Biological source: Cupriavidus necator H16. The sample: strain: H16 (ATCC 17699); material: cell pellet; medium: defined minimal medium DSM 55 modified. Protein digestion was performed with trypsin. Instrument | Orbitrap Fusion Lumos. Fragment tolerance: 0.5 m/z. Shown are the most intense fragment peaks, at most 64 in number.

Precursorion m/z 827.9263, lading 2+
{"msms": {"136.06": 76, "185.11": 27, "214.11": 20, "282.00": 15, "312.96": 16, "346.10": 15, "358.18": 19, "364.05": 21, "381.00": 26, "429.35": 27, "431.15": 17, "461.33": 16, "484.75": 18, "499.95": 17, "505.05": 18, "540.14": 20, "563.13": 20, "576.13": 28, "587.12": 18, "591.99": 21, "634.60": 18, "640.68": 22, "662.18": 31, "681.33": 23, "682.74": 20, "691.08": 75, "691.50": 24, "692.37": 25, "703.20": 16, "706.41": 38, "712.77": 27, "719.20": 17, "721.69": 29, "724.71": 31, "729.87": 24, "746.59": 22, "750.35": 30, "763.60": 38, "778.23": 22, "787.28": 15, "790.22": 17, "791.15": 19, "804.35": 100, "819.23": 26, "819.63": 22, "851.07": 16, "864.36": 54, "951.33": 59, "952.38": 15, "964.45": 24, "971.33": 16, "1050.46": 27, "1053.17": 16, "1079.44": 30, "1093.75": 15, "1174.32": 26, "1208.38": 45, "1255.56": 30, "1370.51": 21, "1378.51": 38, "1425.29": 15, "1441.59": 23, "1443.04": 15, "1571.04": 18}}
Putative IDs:
- VNADYVEKFTNGAVK 0.98
Elemental formula: C74H115N19O24
Calculated monoisotopic mass: 1653.8362 Da
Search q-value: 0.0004
Source protein: ATP synthase subunit alpha (atpA, Q0K5M5)
Measured neutral mass: 1653.838 Da
Explained peaks: 136.06: immonium Y; 214.11: b2; 563.13: b5; 662.18: b6; 719.20: y7-NH3; 778.23: y14²⁺; 791.15: b7; 819.63: prec-NH3²⁺; 864.36: y8; 1255.56: y11; 1370.51: y12; 1441.59: y13